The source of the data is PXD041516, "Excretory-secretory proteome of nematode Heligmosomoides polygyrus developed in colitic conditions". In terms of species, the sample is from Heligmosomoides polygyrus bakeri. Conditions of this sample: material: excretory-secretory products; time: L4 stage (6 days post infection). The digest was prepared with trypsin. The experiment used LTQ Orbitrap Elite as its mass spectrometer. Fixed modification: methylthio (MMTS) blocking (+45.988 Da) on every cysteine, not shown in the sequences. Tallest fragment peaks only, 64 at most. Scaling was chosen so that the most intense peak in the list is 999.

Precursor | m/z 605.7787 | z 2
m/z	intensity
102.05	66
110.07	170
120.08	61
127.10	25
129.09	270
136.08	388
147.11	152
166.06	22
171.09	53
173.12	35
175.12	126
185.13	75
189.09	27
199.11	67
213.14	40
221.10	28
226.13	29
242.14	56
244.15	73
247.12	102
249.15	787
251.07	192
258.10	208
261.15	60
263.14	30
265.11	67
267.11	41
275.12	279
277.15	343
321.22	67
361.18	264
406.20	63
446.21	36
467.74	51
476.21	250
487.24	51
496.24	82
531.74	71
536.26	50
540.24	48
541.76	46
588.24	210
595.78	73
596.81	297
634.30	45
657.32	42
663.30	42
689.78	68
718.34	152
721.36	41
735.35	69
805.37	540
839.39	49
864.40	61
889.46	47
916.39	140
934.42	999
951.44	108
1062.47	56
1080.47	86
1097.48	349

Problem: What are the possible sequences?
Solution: IYESLEDGER (confidence 0.90)

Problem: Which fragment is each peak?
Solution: 175.12: y1, 361.18: y3, 476.21: y4, 718.34: y6, 805.37: y7, 934.42: y8, 1097.48: y9, 277.15: b2, 406.20: b3, 735.35: b6, 916.39: y8-H2O, 540.24: y9-H2O++, 136.08: immonium Y

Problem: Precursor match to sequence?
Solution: By calculation the m/z is 605.7829, which means an error of -7.0 ppm.

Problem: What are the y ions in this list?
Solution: y1, y3, y4, y6, y7, y8 and y9.